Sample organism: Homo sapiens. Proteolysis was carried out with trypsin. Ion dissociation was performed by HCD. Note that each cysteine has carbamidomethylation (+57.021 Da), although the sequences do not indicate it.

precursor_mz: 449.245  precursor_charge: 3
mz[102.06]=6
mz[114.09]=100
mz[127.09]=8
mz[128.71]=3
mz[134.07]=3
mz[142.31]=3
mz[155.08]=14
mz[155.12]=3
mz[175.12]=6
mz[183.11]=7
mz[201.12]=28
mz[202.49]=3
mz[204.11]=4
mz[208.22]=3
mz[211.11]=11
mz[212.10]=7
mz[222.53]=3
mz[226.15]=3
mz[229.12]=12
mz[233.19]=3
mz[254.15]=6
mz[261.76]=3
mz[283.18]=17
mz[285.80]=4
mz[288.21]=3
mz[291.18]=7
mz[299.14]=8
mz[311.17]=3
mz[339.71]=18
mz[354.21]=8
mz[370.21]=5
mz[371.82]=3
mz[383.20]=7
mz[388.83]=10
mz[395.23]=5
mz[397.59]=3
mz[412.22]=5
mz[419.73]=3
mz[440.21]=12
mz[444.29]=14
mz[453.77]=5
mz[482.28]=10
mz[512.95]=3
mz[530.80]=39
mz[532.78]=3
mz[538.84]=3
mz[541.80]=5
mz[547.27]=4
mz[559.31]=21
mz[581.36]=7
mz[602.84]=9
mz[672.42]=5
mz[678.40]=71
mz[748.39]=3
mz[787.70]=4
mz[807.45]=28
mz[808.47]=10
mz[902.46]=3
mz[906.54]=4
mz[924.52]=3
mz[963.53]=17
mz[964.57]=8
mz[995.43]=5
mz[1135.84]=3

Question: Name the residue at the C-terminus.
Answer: That is arginine (R).

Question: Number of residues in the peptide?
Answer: Residue count: 13.

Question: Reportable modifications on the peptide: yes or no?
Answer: Yes. Mods: acetylation on the N-terminus.

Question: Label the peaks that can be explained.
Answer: 175.12 (y1 +R), 288.21 (y2 +L), 444.29 (y4 +GV), 581.36 (y5 +H), 291.18 (y5 2+), 678.40 (y6 +P), 339.71 (y6 2+), 807.45 (y7 +E), 963.53 (y9 +GV), 482.28 (y9 2+), 530.80 (y10 2+ +P), 559.31 (y11 2+ +G), 229.12 (b2 +(ac)-VS), 383.20 (b4 +GP), 440.21 (b5 +G), 395.23 (y7-H2O 2+), 211.11 (b2-H2O), 114.09 (a1), 201.12 (a2), 127.09 (GP-CO internal), 155.08 (GP internal), 212.10 (GPG internal), 254.15 (PGV internal), 311.17 (GPGV internal), 102.06 (imm. E)

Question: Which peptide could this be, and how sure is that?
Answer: (ac)-VSGPGVEPHGVLR
Chance of being right: 99%
Alternatives: -

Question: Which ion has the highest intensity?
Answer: It is a1 at m/z 114.09: the first residue (V), charge 1+, minus CO.

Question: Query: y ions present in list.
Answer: y1, y2, y4, y5, y6, y7, y9, y10 and y11.

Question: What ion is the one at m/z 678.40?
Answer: The ion at m/z 678.40 is y6, corresponding to the last 6 residues (PHGVLR), charge 1+.

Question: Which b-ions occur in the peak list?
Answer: b2, b4 and b5.